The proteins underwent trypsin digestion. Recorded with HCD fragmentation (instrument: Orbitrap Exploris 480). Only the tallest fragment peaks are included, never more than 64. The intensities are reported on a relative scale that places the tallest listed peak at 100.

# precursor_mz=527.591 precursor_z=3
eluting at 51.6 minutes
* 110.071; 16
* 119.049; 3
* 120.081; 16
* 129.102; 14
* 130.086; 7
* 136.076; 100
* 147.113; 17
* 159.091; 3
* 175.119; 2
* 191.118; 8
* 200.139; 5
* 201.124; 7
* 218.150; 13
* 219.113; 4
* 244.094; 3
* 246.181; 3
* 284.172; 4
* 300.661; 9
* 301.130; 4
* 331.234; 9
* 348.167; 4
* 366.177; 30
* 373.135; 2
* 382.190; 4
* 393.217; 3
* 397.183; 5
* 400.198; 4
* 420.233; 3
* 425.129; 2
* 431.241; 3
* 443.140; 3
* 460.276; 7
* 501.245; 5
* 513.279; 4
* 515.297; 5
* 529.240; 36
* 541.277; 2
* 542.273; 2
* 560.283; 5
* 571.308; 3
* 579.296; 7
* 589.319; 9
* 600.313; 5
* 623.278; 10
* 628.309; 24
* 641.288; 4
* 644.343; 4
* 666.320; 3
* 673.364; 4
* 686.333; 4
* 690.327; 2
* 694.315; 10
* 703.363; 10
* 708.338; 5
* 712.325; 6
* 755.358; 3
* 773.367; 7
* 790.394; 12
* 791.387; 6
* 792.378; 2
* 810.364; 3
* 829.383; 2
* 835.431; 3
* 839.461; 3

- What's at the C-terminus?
  K = lysine.

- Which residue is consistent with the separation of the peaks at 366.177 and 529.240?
  A gap of 163.063 fits tyrosine (Y), residue mass 163.063.

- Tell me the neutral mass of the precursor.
  Subtract 1.00728 from the m/z and multiply the result by 3: 1579.751 Da.

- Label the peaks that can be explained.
  - 147.11: y1 +K
- 218.15: y2 +A
- 331.23: y3 +L
- 460.28: y4 +E
- 589.32: y5 +E
- 703.36: y6 +N
- 790.39: y7 +S
- 366.18: b3 +DIH
- 529.24: b4 +Y
- 628.31: b5 +V
- 129.10: y1-18
- 130.09: y1-17
- 200.14: y2-18
- 571.31: y5-18
- 686.33: y6-17
- 348.17: b3-18
- 773.37: b6-18
- 201.12: a2
- 501.25: a4
- 600.31: a5
- 244.09: int. NE
- 301.13: int. HY
- 373.14: int. NEE
- 400.20: int. HYV
- 513.28: int. IHYV
- 110.07: imm H
- 136.08: imm Y

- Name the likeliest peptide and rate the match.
  DIHYVYSNEELAK [high]
Probable co-eluting peptide: EERPEAYEWM[Oxidation]VK/3 at m/z 528.24, with y2 246.18, y3 393.22, y4 579.30, b5 641.29, y5 708.34, b6 712.33